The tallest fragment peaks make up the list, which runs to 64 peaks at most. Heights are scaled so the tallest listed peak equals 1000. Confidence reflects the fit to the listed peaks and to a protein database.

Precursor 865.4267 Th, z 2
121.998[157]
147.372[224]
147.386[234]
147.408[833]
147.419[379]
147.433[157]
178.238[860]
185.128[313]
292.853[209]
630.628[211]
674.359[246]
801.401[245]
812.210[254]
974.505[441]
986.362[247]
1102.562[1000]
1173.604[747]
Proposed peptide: ALEDQAQSNVTAGNGVR [0.90]
Modifications: none | Molecular formula: C69H116N24O28 | Theoretical neutral mass: 1728.8391 Da | Species: Trichoplusia ni | Precursor neutral mass: 1728.839 Da
Peak assignments:
121.998[157] ?
147.372[224] ?
147.386[234] ?
147.408[833] ?
147.419[379] ?
147.433[157] ?
178.238[860] ?
185.128[313] b2
292.853[209] ?
630.628[211] ?
674.359[246] y7
801.401[245] ?
812.210[254] ?
974.505[441] y10
986.362[247] ?
1102.562[1000] y11
1173.604[747] y12

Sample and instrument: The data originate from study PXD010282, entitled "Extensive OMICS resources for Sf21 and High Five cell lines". The study covers Spodoptera frugiperda and Trichoplusia ni. Sample conditions: strain: High Five; material: cells; extract: tryptic peptides, high pH reversed-phase prefractionated; method: MaxQuant Andromeda peak list, HCD FTMS. Digestion was done with trypsin. Multiply charged fragments may be listed at their singly charged m/z, since the data were charge-deconvoluted.